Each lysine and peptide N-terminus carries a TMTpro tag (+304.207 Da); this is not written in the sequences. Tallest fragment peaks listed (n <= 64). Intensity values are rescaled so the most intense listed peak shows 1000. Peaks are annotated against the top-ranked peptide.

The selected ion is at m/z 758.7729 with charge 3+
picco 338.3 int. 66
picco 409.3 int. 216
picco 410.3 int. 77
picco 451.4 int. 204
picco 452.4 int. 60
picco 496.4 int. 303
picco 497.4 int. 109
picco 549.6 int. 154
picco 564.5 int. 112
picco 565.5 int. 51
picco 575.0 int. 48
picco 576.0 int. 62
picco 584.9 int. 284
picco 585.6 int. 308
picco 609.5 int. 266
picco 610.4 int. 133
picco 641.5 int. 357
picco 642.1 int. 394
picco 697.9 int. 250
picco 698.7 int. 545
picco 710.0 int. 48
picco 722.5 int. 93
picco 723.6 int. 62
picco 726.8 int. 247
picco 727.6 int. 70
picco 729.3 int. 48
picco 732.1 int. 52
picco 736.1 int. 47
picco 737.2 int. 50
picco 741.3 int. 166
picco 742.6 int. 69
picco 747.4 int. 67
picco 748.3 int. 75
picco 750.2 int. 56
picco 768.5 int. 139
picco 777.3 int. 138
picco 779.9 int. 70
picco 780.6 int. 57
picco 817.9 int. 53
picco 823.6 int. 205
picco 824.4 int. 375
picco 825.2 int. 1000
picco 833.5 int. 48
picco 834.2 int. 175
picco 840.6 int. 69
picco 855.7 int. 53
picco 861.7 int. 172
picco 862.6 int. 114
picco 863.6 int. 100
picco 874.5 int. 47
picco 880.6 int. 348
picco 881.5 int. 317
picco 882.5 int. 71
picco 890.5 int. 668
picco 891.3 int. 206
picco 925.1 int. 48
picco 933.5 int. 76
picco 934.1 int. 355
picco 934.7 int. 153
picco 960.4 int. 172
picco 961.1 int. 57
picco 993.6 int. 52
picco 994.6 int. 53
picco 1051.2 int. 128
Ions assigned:
y2 +YR	338.3
y3 +A	409.3
y4 +S	496.4
y5 +I	609.5
y6 +I	722.5
y7 +T	823.6
y8 +G	880.6
y9 +L	993.6
b5	840.6
b8++ +SGL	549.6
b9++ +A	584.9
b10++ +L	641.5
b11++ +L	697.9
b12++ +G	726.8
b13++ +T	777.3
b15++ +II	890.5
b17-H2O++	960.4
y3 M+1	410.3
y5 M+1	610.4
Possible sequences:
- TYTGLSGLALLGTIISAYR	99%
Modified residues: only the fixed ones
Formula: C98[13C]7H173N23[15N]2O30
Monoisotopic mass: 2273.2956 Da
Precursor mass error: +0.6 ppm
Matched intensity: 38%
From protein: E3 ubiquitin-protein ligase AMFR (AMFR, Q9UKV5)
Location: 16-34
Taxon: Homo sapiens
Measured neutral mass: 2273.297 Da

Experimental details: The biological source of the sample is Homo sapiens. Sample conditions: strain: HEK293T; material: cultured cells; extract: AHA-labelled newly synthesized proteins, streptavidin enrichment. Protease: trypsin. The mass spectrometer used was Orbitrap Fusion Lumos, with CID as the fragmentation method. MS2 resolution: low (0.5 m/z tolerance).